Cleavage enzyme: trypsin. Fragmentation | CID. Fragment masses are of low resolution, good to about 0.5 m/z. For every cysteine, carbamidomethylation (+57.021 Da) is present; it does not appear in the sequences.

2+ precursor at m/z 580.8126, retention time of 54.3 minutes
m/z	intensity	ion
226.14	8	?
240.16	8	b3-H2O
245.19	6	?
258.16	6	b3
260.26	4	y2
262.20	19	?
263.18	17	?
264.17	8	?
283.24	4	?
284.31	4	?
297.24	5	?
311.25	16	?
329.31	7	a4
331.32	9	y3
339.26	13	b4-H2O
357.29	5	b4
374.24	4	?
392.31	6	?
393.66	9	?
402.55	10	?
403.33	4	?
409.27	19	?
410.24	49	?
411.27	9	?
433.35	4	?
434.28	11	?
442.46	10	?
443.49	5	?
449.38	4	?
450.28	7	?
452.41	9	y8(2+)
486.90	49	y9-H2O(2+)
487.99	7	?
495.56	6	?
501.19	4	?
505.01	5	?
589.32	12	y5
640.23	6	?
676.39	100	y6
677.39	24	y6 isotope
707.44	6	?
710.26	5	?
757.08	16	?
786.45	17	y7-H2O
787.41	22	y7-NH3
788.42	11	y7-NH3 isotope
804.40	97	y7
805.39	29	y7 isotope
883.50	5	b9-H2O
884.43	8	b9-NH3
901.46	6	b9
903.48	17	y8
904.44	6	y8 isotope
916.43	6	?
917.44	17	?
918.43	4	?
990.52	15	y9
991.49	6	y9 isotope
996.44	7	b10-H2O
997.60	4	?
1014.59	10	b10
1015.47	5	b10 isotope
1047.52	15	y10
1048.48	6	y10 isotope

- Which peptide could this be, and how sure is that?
  LGSVQSEEAIK 99%

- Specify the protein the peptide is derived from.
  Uncharacterized protein (B9G79_17475, A0A1Z3NDN2, Bdellovibrio bacteriovorus), residues 56 to 66.

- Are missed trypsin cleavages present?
  None were missed.